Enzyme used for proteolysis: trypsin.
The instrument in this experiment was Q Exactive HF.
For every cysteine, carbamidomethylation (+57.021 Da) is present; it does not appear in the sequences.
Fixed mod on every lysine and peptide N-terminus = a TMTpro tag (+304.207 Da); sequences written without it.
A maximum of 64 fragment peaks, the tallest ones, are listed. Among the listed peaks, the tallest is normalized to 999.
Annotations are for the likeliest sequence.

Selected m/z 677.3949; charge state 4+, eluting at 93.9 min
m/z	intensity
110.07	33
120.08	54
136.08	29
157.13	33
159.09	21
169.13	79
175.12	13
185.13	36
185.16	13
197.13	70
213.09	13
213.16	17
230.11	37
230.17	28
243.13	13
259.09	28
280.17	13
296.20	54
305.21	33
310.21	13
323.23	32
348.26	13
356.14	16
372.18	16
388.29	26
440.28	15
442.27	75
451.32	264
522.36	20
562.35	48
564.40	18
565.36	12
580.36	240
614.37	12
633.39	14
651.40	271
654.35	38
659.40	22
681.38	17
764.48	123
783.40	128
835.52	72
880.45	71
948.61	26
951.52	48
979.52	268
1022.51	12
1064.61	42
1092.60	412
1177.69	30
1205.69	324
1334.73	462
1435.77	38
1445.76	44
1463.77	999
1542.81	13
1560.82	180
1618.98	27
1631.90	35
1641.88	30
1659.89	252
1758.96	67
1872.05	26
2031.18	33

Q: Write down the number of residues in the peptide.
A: Residue count: 19.

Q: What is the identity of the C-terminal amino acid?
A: It is lysine (K).

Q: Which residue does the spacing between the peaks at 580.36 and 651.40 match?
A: Gap 71.04: alanine (A), residue mass 71.04.

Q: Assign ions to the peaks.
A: 110.07 (Imm-H); 157.13 (internal-LA-CO); 169.13 (internal-PV-CO); 185.13 (internal-LA); 185.16 (internal-VL-CO); 197.13 (internal-PV); 213.09 (internal-PD); 213.16 (internal-VL); 243.13 (internal-LE); 259.09 (internal-EE); 296.20 (internal-PVV); 305.21 (cleaved tag); 310.21 (internal-PVL); 356.14 (internal-EEP); 372.18 (internal-LEE); 442.27 (b1); 451.32 (y1); 562.35 (y2-H2O); 565.36 (y8-NH3++); 580.36 (y2); 633.39 (y3-H2O); 651.40 (y3); 654.35 (b3); 681.38 (internal-PVLLEE); 764.48 (y4); 783.40 (b4); 835.52 (y5); 880.45 (b5); 948.61 (y6); 951.52 (a6); 979.52 (b6); 1064.61 (a7); 1092.60 (b7); 1177.69 (a8); 1205.69 (b8); 1334.73 (b9); 1435.77 (a10); 1445.76 (b10-H2O); 1463.77 (b10); 1542.81 (b11-H2O); 1560.82 (b11); 1631.90 (a12); 1641.88 (b12-H2O); 1659.89 (b12); 1758.96 (b13); 1872.05 (b14)

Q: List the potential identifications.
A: HPDEPVLLEEPVVLALAEK (prob. 99%)

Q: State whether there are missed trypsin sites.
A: None were missed.